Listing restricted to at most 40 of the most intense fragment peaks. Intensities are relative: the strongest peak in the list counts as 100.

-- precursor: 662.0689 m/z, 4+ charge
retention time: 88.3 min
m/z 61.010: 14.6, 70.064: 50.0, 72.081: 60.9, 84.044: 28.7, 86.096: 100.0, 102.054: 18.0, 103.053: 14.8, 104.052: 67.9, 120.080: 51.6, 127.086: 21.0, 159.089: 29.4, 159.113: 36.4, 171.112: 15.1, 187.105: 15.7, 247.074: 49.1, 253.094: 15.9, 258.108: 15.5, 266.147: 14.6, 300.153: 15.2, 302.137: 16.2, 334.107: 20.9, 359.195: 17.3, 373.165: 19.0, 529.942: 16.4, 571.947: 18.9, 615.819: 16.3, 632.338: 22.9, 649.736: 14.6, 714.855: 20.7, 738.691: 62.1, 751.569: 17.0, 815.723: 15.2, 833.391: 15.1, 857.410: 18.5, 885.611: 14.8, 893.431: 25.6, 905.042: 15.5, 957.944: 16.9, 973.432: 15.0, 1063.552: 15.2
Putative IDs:
1) MDSVADIEAGVEWLHDHPAVNPDK (about even)
Precursor neutral mass: 2644.246 Da
Annotated peaks: {"imm(P)": 70.064, "imm(V)": 72.081, "imm(E-18)": 84.044, "imm(L/I)": 86.096, "imm(E)": 102.054, "imm(M)": 104.052, "imm(W)": 159.089, "int(VA)": 171.112, "b2": 247.074, "int(HD)": 253.094, "int(EAG)": 258.108, "int(ADI)": 300.153, "int(DSV)": 302.137, "b3": 334.107, "y3": 359.195, "y15^3": 571.947, "y12^2": 714.855, "y15^2": 857.410}

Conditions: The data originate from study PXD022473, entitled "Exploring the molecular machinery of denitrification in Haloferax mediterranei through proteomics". Sample species: Haloferax mediterranei ATCC 33500. Conditions of this sample: strain: R-4 (ATCC 33500); material: membrane fraction (detergent micelles); genotype: wild type; treatment: anaerobic with 50 mM nitrate (denitrifying); time: 6 days anaerobic incubation; medium: 20% salt water with 0.5% yeast extract; extract: Triton X-100 solubilised membrane proteins; method: reversed-phase peptide LC, positive ESI QTOF, Auto MS/MS. The protease here was trypsin. Method used for fragmentation: CID.